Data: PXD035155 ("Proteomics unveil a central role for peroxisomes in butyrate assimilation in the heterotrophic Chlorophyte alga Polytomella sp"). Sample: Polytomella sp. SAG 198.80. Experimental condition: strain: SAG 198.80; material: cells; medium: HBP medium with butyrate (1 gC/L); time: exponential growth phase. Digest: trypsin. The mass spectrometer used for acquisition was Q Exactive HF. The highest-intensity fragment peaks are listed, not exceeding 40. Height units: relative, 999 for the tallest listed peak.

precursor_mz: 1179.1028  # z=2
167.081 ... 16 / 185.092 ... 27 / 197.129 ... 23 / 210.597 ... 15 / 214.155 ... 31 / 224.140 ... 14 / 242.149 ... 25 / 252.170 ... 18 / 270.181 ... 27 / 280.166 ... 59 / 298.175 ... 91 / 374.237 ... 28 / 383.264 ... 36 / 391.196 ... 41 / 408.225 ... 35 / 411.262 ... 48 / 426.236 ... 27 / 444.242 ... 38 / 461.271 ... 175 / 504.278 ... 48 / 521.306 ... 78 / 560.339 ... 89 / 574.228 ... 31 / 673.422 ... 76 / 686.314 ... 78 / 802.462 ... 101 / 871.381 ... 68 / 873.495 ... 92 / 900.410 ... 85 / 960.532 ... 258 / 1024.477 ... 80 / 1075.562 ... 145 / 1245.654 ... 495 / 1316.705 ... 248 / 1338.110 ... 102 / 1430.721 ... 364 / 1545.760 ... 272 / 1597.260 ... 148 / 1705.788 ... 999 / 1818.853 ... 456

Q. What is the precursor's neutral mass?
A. The m/z less the proton mass (1.00728), all multiplied by 2, is 2356.191 Da.

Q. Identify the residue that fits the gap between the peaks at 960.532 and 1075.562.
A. Gap of 115.030 observed, consistent with residue mass 115.027 for aspartate (D).

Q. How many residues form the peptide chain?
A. Residues: 22.

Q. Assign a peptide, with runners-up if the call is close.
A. {"QLPSIIC[Carbamidomethyl]DNAGLDSAELVSNLK": "99%"}

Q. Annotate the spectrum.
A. 1705.788 is y(16); 1245.654 is y(12); 1430.721 is y(14); 1545.760 is y(15); 960.532 is y(9); 1316.705 is y(13); 461.271 is y(4); 1075.562 is y(10); 802.462 is y(7); 873.495 is y(8); 298.175 is internal LPS; 560.339 is y(5); 1024.477 is b(9)-NH3; 686.314 is internal PSIIC[Carbamidomethyl]D; 521.306 is b(5)-H2O; 673.422 is y(6); 280.166 is internal LPS-H2O; 411.262 is internal LPSI; 444.242 is y(4)-NH3; 408.225 is b(4)-H2O; 214.155 is a(2); 374.237 is y(3); 426.236 is b(4); 185.092 is internal PS; 242.149 is b(2); 167.081 is internal PS-H2O; 224.140 is b(2)-H2O

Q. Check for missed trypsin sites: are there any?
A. None.